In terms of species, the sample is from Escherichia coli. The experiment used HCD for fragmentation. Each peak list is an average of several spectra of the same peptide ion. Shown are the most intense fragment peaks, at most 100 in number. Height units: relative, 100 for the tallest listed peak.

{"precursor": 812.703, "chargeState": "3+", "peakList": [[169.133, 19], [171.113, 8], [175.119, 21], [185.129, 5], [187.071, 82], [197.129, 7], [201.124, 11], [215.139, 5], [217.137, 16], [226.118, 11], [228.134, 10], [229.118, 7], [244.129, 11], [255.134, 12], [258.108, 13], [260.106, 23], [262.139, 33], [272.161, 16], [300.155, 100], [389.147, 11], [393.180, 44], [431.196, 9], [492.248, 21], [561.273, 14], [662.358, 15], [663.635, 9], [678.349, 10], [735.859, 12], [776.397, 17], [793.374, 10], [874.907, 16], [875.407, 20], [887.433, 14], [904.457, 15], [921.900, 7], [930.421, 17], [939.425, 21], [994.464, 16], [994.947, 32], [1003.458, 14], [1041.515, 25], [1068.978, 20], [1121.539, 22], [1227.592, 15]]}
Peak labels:
y2	262.139
y3	393.180
y4	492.248
y6	662.358
y7	776.397
y8	904.457
y9	1041.515
y10	1227.592
y11++	678.349
y12++	735.859
y13++	793.374
y14++	874.907
y15++	939.425
y16++	1003.458
y17++	1068.978
b2	187.071
b3	300.155
b4	431.196
y2-H2O	244.129
y8-NH3	887.433
y15-H2O++	930.421
y16-NH3++	994.947
a3	272.161
GL internal	171.113
AL internal	185.129
QE internal	258.108
MQ internal	260.106
MQE internal	389.147
y14++ 13C	875.407
Peptide: DALMQEYDDKWHQNGLVMDK - 99%
PTMs: none | Formula: C105H158N28O35S2 | Bond coverage: 16 of 19 | From protein: Aminopeptidase N (pepN, P04825) | Taxon: Escherichia coli | Order not shown by the fragments: D1-A2, G15-L16, D19-K20